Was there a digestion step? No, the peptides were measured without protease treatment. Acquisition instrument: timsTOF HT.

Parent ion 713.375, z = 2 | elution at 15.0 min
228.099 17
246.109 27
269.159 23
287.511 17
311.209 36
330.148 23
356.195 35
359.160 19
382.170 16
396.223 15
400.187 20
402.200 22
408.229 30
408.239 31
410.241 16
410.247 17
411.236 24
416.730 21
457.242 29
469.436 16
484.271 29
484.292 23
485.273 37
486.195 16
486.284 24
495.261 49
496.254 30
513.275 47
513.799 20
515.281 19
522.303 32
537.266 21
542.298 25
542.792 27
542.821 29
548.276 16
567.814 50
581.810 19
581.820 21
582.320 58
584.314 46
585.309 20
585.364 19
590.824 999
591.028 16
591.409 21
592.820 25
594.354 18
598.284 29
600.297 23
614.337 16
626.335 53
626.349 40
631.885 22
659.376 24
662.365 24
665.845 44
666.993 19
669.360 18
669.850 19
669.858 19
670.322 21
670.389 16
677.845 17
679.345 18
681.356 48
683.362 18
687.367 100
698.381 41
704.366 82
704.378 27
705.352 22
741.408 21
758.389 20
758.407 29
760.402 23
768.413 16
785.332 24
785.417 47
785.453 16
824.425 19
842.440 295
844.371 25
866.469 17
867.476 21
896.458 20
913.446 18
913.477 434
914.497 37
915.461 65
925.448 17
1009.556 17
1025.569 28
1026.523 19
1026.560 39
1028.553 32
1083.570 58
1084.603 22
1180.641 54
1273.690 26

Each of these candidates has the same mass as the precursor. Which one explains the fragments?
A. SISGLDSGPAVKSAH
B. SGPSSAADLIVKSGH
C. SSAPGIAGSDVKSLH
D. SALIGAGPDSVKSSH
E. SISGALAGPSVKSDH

C, SSAPGIAGSDVKSLH.

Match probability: 99%
Matched peaks: [(228.099, "b3-H2O"), (246.109, "b3"), (269.159, "y2"), (356.195, "y3"), (359.160, "internal GSDV"), (382.170, "b5-H2O"), (396.223, "internal PGIAG"), (400.187, "b5"), (457.242, "y9(2+)"), (484.292, "y4"), (485.273, "a6"), (495.261, "b6-H2O"), (513.275, "b6"), (542.298, "y11(2+)"), (581.810, "y12-H2O(2+)"), (584.314, "b7"), (590.824, "y12(2+)"), (626.335, "y13(2+)"), (669.858, "y14(2+)"), (681.356, "y6-NH3"), (698.381, "y6"), (704.366, "p-H2O(2+)"), (785.417, "y7"), (824.425, "y8-H2O"), (842.440, "y8"), (896.458, "y9-NH3"), (913.477, "y9"), (1026.560, "y10"), (1083.570, "y11"), (1180.641, "y12")]